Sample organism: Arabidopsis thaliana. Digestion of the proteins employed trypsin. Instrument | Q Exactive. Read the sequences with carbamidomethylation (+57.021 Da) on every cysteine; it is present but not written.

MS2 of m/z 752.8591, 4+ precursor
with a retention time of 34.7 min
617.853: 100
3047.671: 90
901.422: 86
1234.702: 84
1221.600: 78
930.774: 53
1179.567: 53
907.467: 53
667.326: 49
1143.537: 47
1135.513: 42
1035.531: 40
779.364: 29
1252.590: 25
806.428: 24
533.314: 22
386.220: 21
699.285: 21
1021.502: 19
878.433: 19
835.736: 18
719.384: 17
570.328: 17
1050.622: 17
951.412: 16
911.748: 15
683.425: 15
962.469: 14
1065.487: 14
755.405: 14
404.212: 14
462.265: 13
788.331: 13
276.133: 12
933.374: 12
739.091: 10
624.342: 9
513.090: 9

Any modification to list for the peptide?
No, there is none to report.

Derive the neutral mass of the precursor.
That works out to 3007.407 Da: (m/z − 1.00728) × 4.

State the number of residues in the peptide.
A total of 26 residues.

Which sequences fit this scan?
AFGTQFADENGERQHVWQTSWAVSTR
Reliability: firm

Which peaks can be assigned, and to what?
276.133: b3, 462.265: y4, 533.314: y5, 719.384: y6, 806.428: y7, 907.467: y8, 911.748: b24 3+, 930.774: y24 3+, 1021.502: y17 2+, 1035.531: y9, 1143.537: y19 2+, 1221.600: y10, 1252.590: y21 2+

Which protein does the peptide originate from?
Proline--tRNA ligase, chloroplastic/mitochondrial (OVA6, Q9FYR6), residues 298 to 323 (other genes whose proteins hold it: 1).

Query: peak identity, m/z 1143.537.
Peak m/z 1143.537 -> y19 2+: the last 19 residues (DENGERQHVWQTSWAVSTR), charge 2+.

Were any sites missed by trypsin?
The count is 1, after R13.

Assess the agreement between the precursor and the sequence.
A theoretical m/z of 752.8563 puts the error at +3.7 ppm.